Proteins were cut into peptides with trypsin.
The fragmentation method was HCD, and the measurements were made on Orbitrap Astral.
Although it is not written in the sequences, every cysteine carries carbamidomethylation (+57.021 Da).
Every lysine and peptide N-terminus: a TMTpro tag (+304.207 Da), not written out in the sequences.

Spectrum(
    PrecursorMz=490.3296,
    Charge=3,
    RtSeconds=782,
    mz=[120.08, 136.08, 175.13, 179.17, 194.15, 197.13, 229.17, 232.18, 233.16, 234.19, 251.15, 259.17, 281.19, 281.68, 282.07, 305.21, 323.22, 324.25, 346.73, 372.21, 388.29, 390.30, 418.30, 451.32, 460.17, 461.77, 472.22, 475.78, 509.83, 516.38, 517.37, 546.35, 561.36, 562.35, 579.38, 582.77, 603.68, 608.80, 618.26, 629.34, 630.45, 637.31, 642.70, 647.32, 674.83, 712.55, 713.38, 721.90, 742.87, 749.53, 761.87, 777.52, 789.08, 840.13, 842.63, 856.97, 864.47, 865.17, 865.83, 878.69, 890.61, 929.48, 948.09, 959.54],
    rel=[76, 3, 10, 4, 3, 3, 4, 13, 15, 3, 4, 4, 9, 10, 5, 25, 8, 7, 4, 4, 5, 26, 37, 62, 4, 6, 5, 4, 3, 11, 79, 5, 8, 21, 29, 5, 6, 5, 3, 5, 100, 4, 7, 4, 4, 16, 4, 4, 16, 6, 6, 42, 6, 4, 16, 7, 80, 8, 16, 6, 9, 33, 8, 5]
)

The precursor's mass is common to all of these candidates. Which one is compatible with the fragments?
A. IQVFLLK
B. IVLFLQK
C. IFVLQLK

B - IVLFLQK. The b and y ion matches total 3 for A, 8 for B and 4 for C.

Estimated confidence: almost certain, 98%
Fragment assignments: 451.32 -> y1 +K, 579.38 -> y2 +Q, 346.73 -> y3²⁺ +L, 418.30 -> b1 +I, 517.37 -> b2 +V, 630.45 -> b3 +L, 777.52 -> b4 +F, 890.61 -> b5 +L, 562.35 -> y2-NH3, 281.68 -> y2-NH3²⁺, 390.30 -> a1, 749.53 -> a4, 120.08 -> immonium F, 305.21 -> tag ion